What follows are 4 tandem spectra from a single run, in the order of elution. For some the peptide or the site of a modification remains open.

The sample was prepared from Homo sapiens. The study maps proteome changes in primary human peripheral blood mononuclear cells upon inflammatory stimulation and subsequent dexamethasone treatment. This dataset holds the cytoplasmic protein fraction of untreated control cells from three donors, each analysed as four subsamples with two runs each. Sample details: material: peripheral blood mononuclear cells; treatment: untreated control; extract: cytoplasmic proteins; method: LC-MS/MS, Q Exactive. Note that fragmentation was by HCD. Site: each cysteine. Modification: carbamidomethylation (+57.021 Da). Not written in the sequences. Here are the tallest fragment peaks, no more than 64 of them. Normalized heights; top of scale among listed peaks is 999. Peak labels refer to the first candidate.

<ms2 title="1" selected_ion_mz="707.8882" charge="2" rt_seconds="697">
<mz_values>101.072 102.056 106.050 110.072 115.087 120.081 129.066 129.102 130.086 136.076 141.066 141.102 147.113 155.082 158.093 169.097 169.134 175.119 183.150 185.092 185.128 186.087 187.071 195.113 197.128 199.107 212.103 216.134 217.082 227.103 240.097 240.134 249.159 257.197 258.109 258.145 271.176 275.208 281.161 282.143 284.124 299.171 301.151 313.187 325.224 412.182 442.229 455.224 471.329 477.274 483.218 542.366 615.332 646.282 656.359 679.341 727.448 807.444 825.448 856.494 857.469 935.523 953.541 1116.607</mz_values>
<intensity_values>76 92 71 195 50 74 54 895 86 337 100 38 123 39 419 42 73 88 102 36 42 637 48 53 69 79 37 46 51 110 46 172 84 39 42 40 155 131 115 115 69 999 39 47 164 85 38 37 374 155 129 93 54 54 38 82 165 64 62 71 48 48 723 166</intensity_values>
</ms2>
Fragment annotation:
| m/z | ion |
|---|---|
| 147.11 | y1 +K |
| 275.21 | y2 +K |
| 471.33 | y4 +PV |
| 542.37 | y5 +A |
| 727.45 | y7 +GQ |
| 856.49 | y8 +E |
| 953.54 | y9 +P |
| 477.27 | y9(2+) |
| 1116.61 | y10 +Y |
| 186.09 | b2 +NA |
| 299.17 | b3 +L |
| 129.10 | y1-18 |
| 130.09 | y1-17 |
| 257.20 | y2-18 |
| 935.52 | y9-18 |
| 281.16 | b3-18 |
| 282.14 | b3-17 |
| 158.09 | a2 |
| 271.18 | a3 |
| 141.10 | AP-28 internal |
| 169.10 | AP internal |
| 169.13 | PV-28 internal |
| 185.13 | AL internal |
| 187.07 | EG internal |
| 197.13 | PV internal |
| 199.11 | PE-28 internal |
| 227.10 | PE internal |
| 284.12 | PEG internal |
| 325.22 | PVK internal |
| 412.18 | PEGQ internal |
| 483.22 | PEGQA internal |
| 101.07 | Q immonium |
| 102.06 | E immonium |
| 136.08 | Y immonium |
What it could be:
1. NALYPEGQAPVKK | very strong
Modifications: none

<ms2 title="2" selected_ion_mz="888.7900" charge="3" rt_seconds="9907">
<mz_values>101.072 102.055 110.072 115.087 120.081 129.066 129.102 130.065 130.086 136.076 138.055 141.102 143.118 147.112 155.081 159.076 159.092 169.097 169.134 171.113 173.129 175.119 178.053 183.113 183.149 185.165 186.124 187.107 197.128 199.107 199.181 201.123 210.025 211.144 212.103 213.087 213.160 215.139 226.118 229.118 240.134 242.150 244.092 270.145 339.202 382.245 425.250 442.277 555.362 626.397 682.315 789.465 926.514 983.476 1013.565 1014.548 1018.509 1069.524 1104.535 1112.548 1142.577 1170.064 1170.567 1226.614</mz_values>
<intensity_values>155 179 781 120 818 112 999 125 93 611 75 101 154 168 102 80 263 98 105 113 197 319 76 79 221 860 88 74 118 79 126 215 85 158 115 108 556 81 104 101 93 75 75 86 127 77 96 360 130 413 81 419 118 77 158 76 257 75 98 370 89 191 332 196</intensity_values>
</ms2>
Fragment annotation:
| m/z | ion |
|---|---|
| 175.12 | y1 +R |
| 442.28 | y4 +PLG |
| 555.36 | y5 +L |
| 626.40 | y6 +A |
| 789.47 | y7 +Y |
| 926.51 | y8 +H |
| 1013.57 | y9 +S |
| 1018.51 | y16(2+) |
| 1112.55 | y18(2+) +ST |
| 1170.06 | y19(2+) +D |
| 1226.61 | y20(2+) +I |
| 213.16 | b2 +VL |
| 425.25 | y4-17 |
| 185.17 | a2 |
| 143.12 | LG-28 internal |
| 171.11 | LG internal |
| 183.15 | LP-28 internal |
| 199.11 | TP internal |
| 201.12 | ID-28 internal |
| 211.14 | LP internal |
| 229.12 | ID internal |
| 101.07 | Q immonium |
| 102.06 | E immonium |
| 110.07 | H immonium |
| 136.08 | Y immonium |
| 159.09 | W immonium |
| 1170.57 | y19(2+) M+1 |
What it could be:
1. VLIDSTPYRQWYESHYALPLGR | very strong
Modifications: none

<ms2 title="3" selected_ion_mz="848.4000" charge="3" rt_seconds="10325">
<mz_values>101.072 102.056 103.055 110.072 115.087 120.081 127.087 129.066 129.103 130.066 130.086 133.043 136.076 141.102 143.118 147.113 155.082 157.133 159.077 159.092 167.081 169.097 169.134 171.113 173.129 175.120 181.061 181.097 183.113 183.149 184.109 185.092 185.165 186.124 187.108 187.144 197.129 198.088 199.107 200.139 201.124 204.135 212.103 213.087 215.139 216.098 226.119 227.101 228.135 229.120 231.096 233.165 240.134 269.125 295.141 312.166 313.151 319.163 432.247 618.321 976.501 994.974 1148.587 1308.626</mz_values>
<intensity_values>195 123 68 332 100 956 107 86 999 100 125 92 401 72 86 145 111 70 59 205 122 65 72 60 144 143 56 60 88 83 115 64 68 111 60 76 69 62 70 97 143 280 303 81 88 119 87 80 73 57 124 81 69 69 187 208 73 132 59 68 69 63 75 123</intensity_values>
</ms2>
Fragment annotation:
| m/z | ion |
|---|---|
| 147.11 | y1 +K |
| 204.14 | y2 +G |
| 319.16 | y3 +D |
| 432.25 | y4 +L |
| 618.32 | y5 +W |
| 976.50 | y8 +KTE |
| 1148.59 | y10 +TA |
| 1308.63 | y11 +C |
| 994.97 | y17(2+) |
| 129.07 | b2 +AG |
| 226.12 | b3 +P |
| 129.10 | y1-18 |
| 130.09 | y1-17 |
| 186.12 | y2-18 |
| 187.11 | y2-17 |
| 101.07 | a2 |
| 269.13 | GPN internal |
| 295.14 | PNT-18 internal |
| 313.15 | PNT internal |
| 102.06 | E immonium |
| 120.08 | F immonium |
| 133.04 | C(cam) immonium |
| 159.09 | W immonium |
What it could be:
1. AGPNTNGSQ[Deamidated]FFICTAKTEWLDGK | weak
2. AGPNTN[Deamidated]GSQFFICTAKTEWLDGK | weak
3. AGPN[Deamidated]TNGSQFFICTAKTEWLDGK | very weak
Positional isomers that this scan does not fully resolve.

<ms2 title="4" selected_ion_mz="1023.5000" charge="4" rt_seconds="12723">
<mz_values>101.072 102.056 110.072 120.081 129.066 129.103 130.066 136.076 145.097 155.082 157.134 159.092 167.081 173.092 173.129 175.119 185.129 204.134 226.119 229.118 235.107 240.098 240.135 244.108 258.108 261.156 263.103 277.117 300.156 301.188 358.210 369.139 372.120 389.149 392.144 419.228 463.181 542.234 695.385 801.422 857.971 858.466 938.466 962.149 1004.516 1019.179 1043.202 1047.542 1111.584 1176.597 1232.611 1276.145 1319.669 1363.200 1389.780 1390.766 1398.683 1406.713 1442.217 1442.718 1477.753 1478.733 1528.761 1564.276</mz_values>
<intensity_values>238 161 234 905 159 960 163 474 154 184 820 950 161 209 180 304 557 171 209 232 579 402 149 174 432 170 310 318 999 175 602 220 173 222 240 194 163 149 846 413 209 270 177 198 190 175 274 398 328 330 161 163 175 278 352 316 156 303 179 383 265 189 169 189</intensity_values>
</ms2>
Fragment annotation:
| m/z | ion |
|---|---|
| 175.12 | y1 +R |
| 1389.78 | y12 |
| 695.39 | y12(2+) |
| 801.42 | y14(2+) +PD |
| 857.97 | y15(2+) +L |
| 1047.54 | y18(2+) +SYE |
| 1111.58 | y19(2+) +K |
| 1276.15 | y22(2+) +SLE |
| 1319.67 | y23(2+) +S |
| 1363.20 | y24(2+) +S |
| 1406.71 | y25(2+) +S |
| 1442.22 | y26(2+) +A |
| 1477.75 | y27(2+) +A |
| 1019.18 | y28(3+) +T |
| 185.13 | b2 +AL |
| 300.16 | b3 +D |
| 157.13 | a2 |
| 145.10 | AT-28 internal |
| 155.08 | AT-18 internal |
| 173.09 | AT internal |
| 229.12 | LD internal |
| 235.11 | DF-28 internal |
| 240.10 | EQ-18 internal |
| 258.11 | EQ internal |
| 263.10 | DF internal |
| 277.12 | FE internal |
| 389.15 | QEM internal |
| 392.14 | DFE internal |
| 101.07 | Q immonium |
| 102.06 | E immonium |
| 120.08 | F immonium |
| 136.08 | Y immonium |
| 858.47 | y15(2+) M+1 |
| 1442.72 | y26(2+) M+1 |
What it could be:
1. ALDFEQEMATAASSSSLEKSYELPDGQVITIGNERFR at M+1 | strong
Modifications: none